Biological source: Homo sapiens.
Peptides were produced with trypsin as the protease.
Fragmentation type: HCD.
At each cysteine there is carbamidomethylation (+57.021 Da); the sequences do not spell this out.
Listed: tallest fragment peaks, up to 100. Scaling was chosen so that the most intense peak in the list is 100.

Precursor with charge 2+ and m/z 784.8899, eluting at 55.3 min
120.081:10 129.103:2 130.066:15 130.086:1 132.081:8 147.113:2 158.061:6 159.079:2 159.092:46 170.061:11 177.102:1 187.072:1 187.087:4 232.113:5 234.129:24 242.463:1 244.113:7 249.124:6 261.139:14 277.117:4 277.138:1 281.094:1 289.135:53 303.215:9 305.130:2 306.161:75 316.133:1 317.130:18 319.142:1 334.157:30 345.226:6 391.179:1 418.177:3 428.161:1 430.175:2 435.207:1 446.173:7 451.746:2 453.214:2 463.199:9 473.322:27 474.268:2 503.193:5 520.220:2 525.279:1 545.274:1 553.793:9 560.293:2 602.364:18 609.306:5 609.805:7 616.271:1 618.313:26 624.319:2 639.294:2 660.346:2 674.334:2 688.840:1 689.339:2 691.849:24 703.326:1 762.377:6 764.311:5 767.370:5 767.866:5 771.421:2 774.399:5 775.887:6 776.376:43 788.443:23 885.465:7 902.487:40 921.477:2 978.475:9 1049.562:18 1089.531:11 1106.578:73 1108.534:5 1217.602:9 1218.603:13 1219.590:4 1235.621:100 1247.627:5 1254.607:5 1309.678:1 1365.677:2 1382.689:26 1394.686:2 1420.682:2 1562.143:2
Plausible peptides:
1) WFEGFNWEGLRK [high, 99%]
Modifications: none
Formula: C76H101N19O18
Calculated monoisotopic mass: 1567.7572 Da
Error: +5.1 ppm
Backbone bonds with an ion: 10 of 11
From protein: cGMP-dependent protein kinase 1 (PRKG1, Q13976)
Taxon: Homo sapiens
Stretches of unproven order: G9-L10
Assignments: y(1) at 147.113, y(2) at 303.215, y(4) at 473.322, y(5) at 602.364, y(6) at 788.443, y(7) at 902.487, y(7)^2+ at 451.746, y(8) at 1049.562, y(8)^2+ at 525.279, y(9) at 1106.578, y(9)^2+ at 553.793, y(10) at 1235.621, y(10)^2+ at 618.313, y(11) at 1382.689, y(11)^2+ at 691.849, b(2) at 334.157, b(3) at 463.199, b(4) at 520.220, y(1)-18 at 129.103, y(1)-17 at 130.086, y(6)-17 at 771.421, y(7)-17 at 885.465, y(9)-17^2+ at 545.274, y(10)-18 at 1217.602, y(10)-17 at 1218.603, y(10)-18^2+ at 609.306, y(10)-17^2+ at 609.805, b(6)-17 at 764.311, b(11)-17^2+ at 703.326, a(2) at 306.161, a(3) at 435.207, p-18^2+ at 775.887, p-17^2+ at 776.376, internal-EG at 187.072, internal-FE-28 at 249.124, internal-FE at 277.117, internal-GFN at 319.142, internal-NWE at 430.175, imm F at 120.081, imm W at 159.092